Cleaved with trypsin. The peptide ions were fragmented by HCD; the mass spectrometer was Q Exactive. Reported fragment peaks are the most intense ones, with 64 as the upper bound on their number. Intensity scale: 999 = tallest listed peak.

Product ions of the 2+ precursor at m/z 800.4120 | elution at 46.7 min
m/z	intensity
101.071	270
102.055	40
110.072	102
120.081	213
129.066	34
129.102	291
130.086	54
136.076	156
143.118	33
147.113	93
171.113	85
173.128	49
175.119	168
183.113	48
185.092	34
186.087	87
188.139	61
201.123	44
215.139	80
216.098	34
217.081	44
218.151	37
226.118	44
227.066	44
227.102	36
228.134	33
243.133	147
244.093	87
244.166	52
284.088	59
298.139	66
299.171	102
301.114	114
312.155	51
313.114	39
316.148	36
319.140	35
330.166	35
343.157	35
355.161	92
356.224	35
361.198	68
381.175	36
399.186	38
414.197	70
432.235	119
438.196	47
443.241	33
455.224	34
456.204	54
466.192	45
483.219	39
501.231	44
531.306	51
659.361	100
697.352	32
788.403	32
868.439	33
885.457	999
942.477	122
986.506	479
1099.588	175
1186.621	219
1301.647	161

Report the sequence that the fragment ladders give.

The neutral mass is 1598.809 Da for the 2+ precursor at m/z 800.4120.

We read the y series from the C-terminus, starting from water plus a proton (19.018):
y1 175.119: +156.101 = R
y2 361.198: +186.079 = W
y3 432.235: +71.037 = A
y4 531.306: +99.071 = V
y5 659.361: +128.055 = Q
y6 788.403: +129.042 = E
y7 885.457: +97.054 = P
y8 986.506: +101.049 = T
y9 1099.588: +113.082 = L/I
y10 1186.621: +87.033 = S
y11 1301.647: +115.026 = D
Last y ion to whole peptide (MH+): 298.17 = a gap, left open

b series from the N-terminal end, starting value H+ (1.007):
b2 171.113: +170.106 = possibly A + V, or G + L/I
b3 299.171: +128.058 = Q
b4 414.197: +115.026 = D
b5 501.231: +87.034 = S

What the steps support is <170.106>QDSLTPEQVAWR; they leave the rest open. L is written for L/I.

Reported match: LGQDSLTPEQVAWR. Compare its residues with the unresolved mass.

170.106 = LG (calculated 170.106)
Its calculated mass is 1598.805 Da, and the precursor gives 1598.809.

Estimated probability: 99%
Peak identities: imm Q (101.071); imm E (102.055); a(2) (143.118); b(2) (171.113); internal SL-28 (173.128); y(1) (175.119); internal SL-18 (183.113); internal GQ (186.087); internal SL (201.123); internal LT (215.139); internal QD-28 (216.098); internal PE (227.102); internal QV (228.134); internal QD (244.093); internal DSL-18 (298.139); b(3) (299.171); internal GQD (301.114); internal DSL (316.148); internal PEQ (355.161); y(2) (361.198); b(4) (414.197); y(3) (432.235); b(5)-18 (483.219); b(5) (501.231); y(4) (531.306); y(5) (659.361); b(7)-18 (697.352); y(6) (788.403); y(7)-17 (868.439); y(7) (885.457); y(8) (986.506); y(9) (1099.588); y(10) (1186.621); y(11) (1301.647)